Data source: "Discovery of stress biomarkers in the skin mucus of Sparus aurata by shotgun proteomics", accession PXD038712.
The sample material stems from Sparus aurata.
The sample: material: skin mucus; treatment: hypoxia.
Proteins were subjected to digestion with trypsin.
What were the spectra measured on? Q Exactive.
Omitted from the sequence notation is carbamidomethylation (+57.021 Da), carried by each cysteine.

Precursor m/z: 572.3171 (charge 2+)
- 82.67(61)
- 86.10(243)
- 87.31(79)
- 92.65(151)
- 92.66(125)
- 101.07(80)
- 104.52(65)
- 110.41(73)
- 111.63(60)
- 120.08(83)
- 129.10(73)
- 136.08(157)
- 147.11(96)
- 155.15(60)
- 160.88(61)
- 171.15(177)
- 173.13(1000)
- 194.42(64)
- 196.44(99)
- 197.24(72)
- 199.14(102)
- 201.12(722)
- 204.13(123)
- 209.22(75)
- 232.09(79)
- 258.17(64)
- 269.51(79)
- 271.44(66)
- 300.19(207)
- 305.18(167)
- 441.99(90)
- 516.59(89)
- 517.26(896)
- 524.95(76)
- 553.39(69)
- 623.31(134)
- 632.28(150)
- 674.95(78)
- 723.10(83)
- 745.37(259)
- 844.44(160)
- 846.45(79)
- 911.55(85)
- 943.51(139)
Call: SIVVIDPDTGK (prob. 99%)
PTMs: none | Molecular formula: C50H86N12O18 | Precursor error: +1.2 ppm | Cleavages seen: 8 of 10 | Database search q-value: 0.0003 | From protein: Periplakin (PPL, A0A671V0I1) | Precursor neutral mass: 1142.620 Da
Fragment matches:
* 147.11 = y1
* 204.13 = y2
* 305.18 = y3
* 517.26 = y5
* 632.28 = y6
* 745.37 = y7
* 844.44 = y8
* 943.51 = y9
* 201.12 = b2
* 300.19 = b3
* 129.10 = y1-18
* 173.13 = a2
* 171.15 = int(VV-28)
* 199.14 = int(VV)
* 86.10 = imm. L/I